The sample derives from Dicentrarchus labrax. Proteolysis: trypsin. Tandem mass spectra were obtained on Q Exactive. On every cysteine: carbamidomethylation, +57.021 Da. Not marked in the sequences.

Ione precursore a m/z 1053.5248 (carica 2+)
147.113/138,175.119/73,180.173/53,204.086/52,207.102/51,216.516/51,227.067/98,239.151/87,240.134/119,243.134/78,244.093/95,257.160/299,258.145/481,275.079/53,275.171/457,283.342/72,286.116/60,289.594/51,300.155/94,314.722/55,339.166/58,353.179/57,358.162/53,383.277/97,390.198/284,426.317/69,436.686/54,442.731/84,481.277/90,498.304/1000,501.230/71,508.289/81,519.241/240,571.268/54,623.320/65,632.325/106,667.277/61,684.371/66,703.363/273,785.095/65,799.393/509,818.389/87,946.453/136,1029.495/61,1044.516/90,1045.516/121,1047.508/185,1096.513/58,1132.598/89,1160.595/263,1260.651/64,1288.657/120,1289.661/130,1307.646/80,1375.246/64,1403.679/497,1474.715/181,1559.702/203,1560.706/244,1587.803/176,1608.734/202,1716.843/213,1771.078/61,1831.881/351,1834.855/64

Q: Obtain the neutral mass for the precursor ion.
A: The calculation (m/z − 1.00728) × 2 returns 2105.035 Da.

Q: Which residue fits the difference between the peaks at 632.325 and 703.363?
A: Gap of 71.038 observed, consistent with residue mass 71.037 for alanine (A).

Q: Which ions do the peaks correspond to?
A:
m/z 498.304: b4+
m/z 799.393: b7+
m/z 1403.679: b12+
m/z 258.145: y2-NH3+
m/z 275.171: y2+
m/z 1831.881: b16+
m/z 257.160: y2-H2O+
m/z 390.198: y3+
m/z 703.363: y6+
m/z 1160.595: b10+
m/z 519.241: y4+
m/z 1716.843: b15+
m/z 1608.734: y14+
m/z 1047.508: b9+
m/z 1474.715: b13+
m/z 1587.803: b14+
m/z 147.113: y1+
m/z 1289.661: b11+ 13C
m/z 1288.657: b11+
m/z 632.325: y5+
m/z 383.277: b3+
m/z 244.093: int(QD)
m/z 300.155: int(DAL)
m/z 481.277: b4-NH3+
m/z 1044.516: precursor-H2O++
m/z 1132.598: a10+
m/z 818.389: y7+
m/z 1307.646: y11+
m/z 243.134: int(LE)
m/z 501.230: y4-H2O+
m/z 684.371: b6+
m/z 1260.651: a11+
m/z 1029.495: b9-H2O+
m/z 358.162: int(LED)

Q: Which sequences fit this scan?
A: RLLDGEDFTLQDALEDQK
Estimated confidence: 0.99

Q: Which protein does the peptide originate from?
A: Keratin 18a, tandem duplicate 1 (LOC127377292, A0A8P4KAR8), residues 388 to 405.

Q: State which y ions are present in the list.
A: y1, y2, y3, y4, y5, y6, y7, y11 and y14.

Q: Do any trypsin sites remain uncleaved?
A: The count is 1, after R1.